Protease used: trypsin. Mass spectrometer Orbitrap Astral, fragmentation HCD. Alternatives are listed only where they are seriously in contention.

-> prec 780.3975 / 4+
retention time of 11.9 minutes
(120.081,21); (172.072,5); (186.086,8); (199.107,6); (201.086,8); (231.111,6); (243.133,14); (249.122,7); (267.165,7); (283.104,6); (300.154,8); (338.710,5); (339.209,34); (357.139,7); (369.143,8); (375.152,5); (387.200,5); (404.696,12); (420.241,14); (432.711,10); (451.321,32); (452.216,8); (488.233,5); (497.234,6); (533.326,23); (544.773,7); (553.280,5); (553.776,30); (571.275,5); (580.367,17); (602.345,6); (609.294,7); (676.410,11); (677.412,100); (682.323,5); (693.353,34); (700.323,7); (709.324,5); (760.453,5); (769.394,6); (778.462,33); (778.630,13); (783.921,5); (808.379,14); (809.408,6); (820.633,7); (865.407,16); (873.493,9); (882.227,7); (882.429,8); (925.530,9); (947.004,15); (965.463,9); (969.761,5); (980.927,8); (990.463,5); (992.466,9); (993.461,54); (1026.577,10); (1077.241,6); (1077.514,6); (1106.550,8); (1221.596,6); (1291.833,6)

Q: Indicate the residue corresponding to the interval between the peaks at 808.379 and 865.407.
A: The residue mass of glycine (G) is 57.021, which matches the gap of 57.028.

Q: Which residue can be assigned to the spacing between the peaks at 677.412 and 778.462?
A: A gap of 101.050 fits threonine (T), residue mass 101.048.

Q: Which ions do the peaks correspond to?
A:
mz,ion
451.321,y_1
580.367,y_2
677.412,y_3
339.209,y_3++
778.462,y_4
925.530,y_5
1026.577,y_6
420.241,b_1
533.326,b_2
693.353,b_3
808.379,b_4
865.407,b_5
993.461,b_6
1106.550,b_7
760.453,y_4-H2O
965.463,a_6
186.086,internal GQ
199.107,internal TP
201.086,internal AE
231.111,internal TF-H2O
243.133,internal LE
249.122,internal TF
300.154,internal LEG
375.152,internal GSTE
120.081,immonium F

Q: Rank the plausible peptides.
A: [+304.2071]-DLC[+57.0215]DGQLEGAEIGSTEITFTPEK[+304.2071]
Match probability: 0.99